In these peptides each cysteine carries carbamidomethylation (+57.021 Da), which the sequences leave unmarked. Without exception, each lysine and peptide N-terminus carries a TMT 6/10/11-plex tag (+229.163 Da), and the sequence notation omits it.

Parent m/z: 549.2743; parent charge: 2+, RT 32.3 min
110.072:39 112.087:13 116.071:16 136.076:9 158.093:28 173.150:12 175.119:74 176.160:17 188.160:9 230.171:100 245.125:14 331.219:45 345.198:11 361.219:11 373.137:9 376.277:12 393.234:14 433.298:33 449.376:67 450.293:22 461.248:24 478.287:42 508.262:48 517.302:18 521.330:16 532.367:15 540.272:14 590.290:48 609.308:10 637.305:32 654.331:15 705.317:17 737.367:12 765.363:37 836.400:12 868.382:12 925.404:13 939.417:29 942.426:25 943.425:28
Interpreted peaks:
230.171: cleaved tag
175.119: y1
590.290: y5
508.262: b2
765.363: b4
637.305: b3
158.093: y1-NH3
461.248: y4
705.317: y6
393.234: b1
540.272: precursor-H2O++
245.125: y2-NH3
112.087: imm. R-NH3
737.367: a4
836.400: b5
609.308: a3
136.076: imm. Y
373.137: DEQ internal
Call: YDEQASR
ID confidence: 99%
Other contenders: n/a
Precursor error: -1.0 ppm
Matched intensity: 50%
Cleavages seen: 6 of 6
Organism: Saccharomyces cerevisiae
Order taken from the database: none

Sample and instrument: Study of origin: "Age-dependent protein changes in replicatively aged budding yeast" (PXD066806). Organism of origin: Saccharomyces cerevisiae. Recorded for this sample: strain: BY4743 (diploid); material: isolated nuclei. The protein sample was treated with trypsin for digestion. The peptides were measured on Q Exactive.